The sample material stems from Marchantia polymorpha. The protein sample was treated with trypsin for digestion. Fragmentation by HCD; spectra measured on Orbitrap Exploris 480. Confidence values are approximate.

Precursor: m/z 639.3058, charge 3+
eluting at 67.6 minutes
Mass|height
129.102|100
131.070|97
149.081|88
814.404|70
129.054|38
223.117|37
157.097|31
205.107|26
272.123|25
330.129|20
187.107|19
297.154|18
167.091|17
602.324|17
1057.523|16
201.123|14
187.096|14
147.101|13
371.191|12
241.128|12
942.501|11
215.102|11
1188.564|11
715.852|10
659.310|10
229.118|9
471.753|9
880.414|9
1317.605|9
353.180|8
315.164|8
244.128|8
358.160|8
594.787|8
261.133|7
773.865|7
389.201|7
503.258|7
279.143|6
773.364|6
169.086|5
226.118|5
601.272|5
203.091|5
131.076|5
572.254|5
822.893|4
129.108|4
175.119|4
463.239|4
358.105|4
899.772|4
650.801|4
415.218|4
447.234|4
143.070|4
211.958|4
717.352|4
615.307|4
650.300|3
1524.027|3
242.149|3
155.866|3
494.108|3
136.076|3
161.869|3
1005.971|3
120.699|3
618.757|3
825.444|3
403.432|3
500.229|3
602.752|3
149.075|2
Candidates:
#1 GVDVDIEMDKPDVAQER	99%
Calculated monoisotopic mass: 1914.8993 Da | Neutral mass: 1914.896 Da | Residues the ladder does not order: G1-V2, A14-E16
Annotation:
a_2 129.102
b_2 157.097
y_1 175.119
VD-CO internal 187.107
DI-CO internal 201.123
VD internal 215.102
DI internal 229.118
a_3 244.128
b_3 272.123
DVD internal 330.129
b_4-H2O 353.180
DIE internal 358.160
b_4 371.191
y_8-NH3++ 463.239
y_8++ 471.753
y_4 503.258
y_10++ 594.787
y_5 602.324
y_11-H2O++ 650.300
y_11-NH3++ 650.801
y_11++ 659.310
y_12++ 715.852
y_6 717.352
y_13++ 773.364
y_13++ 13C 773.865
y_7 814.404
y_14++ 822.893
y_15++ 880.414
y_8 942.501
y_9 1057.523
y_10 1188.564
y_11 1317.605